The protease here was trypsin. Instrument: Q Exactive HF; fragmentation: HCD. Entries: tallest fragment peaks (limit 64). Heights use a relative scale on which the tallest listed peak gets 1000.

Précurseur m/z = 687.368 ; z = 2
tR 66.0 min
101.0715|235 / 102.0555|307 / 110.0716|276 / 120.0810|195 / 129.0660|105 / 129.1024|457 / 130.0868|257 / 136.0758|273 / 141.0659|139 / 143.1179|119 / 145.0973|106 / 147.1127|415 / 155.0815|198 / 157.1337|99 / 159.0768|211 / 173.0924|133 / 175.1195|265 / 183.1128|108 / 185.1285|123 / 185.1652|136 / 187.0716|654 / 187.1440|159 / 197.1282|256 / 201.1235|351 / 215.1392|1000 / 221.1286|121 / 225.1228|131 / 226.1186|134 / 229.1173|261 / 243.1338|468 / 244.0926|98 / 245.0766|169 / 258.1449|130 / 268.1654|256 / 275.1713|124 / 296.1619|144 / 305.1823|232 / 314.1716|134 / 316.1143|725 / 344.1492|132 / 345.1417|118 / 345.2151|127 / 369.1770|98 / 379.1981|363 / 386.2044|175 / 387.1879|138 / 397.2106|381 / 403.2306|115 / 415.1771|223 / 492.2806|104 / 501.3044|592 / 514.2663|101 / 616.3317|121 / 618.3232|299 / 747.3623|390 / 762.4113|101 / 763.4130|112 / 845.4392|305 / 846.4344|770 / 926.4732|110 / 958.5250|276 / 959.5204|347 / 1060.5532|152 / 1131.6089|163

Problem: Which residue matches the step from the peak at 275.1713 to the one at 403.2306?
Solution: The spacing comes out at 128.0593. That corresponds to glutamine (Q), residue mass 128.0586.

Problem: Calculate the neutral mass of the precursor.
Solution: It is 1372.721 Da, since (m/z − 1.00728) × 2 gives that value.

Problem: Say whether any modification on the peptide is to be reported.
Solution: Modifications to report: none.

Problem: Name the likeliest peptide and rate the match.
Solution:
- ELATIVESQQQK (99%)

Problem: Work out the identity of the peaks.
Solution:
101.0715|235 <imm. Q> / 102.0555|307 <a(1)> / 110.0716|276 <unknown> / 120.0810|195 <unknown> / 129.0660|105 <unknown> / 129.1024|457 <y(1)-H2O> / 130.0868|257 <y(1)-NH3> / 136.0758|273 <unknown> / 141.0659|139 <unknown> / 143.1179|119 <unknown> / 145.0973|106 <unknown> / 147.1127|415 <y(1)> / 155.0815|198 <unknown> / 157.1337|99 <unknown> / 159.0768|211 <unknown> / 173.0924|133 <unknown> / 175.1195|265 <unknown> / 183.1128|108 <unknown> / 185.1285|123 <unknown> / 185.1652|136 <unknown> / 187.0716|654 <unknown> / 187.1440|159 <unknown> / 197.1282|256 <unknown> / 201.1235|351 <unknown> / 215.1392|1000 <a(2)> / 221.1286|121 <unknown> / 225.1228|131 <b(2)-H2O> / 226.1186|134 <unknown> / 229.1173|261 <unknown> / 243.1338|468 <b(2)> / 244.0926|98 <unknown> / 245.0766|169 <unknown> / 258.1449|130 <y(2)-NH3> / 268.1654|256 <unknown> / 275.1713|124 <y(2)> / 296.1619|144 <b(3)-H2O> / 305.1823|232 <unknown> / 314.1716|134 <b(3)> / 316.1143|725 <unknown> / 344.1492|132 <unknown> / 345.1417|118 <internal-ESQ> / 345.2151|127 <unknown> / 369.1770|98 <unknown> / 379.1981|363 <unknown> / 386.2044|175 <y(3)-NH3> / 387.1879|138 <unknown> / 397.2106|381 <b(4)-H2O> / 403.2306|115 <y(3)> / 415.1771|223 <unknown> / 492.2806|104 <unknown> / 501.3044|592 <unknown> / 514.2663|101 <y(4)-NH3> / 616.3317|121 <unknown> / 618.3232|299 <y(5)> / 747.3623|390 <y(6)> / 762.4113|101 <unknown> / 763.4130|112 <unknown> / 845.4392|305 <unknown> / 846.4344|770 <y(7)> / 926.4732|110 <unknown> / 958.5250|276 <unknown> / 959.5204|347 <y(8)> / 1060.5532|152 <y(9)> / 1131.6089|163 <y(10)>
Probably mixed in: ADEVITQDPVSAK, 2+, precursor 686.85. Ions: b(2) 187.0716, y(3) 305.1823, b(3) 316.1143, y(5) 501.3044, y(6) 616.3317, y(8) 845.4392, y(9) 958.5250